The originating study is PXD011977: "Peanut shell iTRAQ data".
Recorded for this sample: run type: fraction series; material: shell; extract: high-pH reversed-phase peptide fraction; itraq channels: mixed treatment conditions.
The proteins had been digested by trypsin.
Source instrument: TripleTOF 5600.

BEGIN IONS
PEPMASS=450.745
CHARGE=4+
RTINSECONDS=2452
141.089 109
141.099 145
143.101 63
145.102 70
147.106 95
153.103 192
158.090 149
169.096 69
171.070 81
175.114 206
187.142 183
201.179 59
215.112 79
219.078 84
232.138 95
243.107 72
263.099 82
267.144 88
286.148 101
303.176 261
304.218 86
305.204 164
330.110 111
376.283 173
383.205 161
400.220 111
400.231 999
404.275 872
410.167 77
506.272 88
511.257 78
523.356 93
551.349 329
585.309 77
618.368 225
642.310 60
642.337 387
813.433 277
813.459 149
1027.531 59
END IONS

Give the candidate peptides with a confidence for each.
1. [iTRAQ8plex]-VFFDMTIGGQPAGR, probability 0.99

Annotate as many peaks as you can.
232.138: y2
303.176: y3
400.231: y4
585.309: y6
642.337: y7
404.275: b1
551.349: b2
813.433: b4
158.090: y1-NH3
215.112: y2-NH3
286.148: y3-NH3
383.205: y4-NH3
511.257: y5-NH3
1027.531: b6-H2O
376.283: a1
523.356: a2
169.096: int(PA)
243.107: int(GGQ)
410.167: int(FFD)

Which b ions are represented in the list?
b1, b2 and b4.

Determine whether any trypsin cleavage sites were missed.
Count: 0.

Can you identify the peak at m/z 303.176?
m/z 303.176 corresponds to y3, i.e. the last 3 residues (AGR), charge 1+.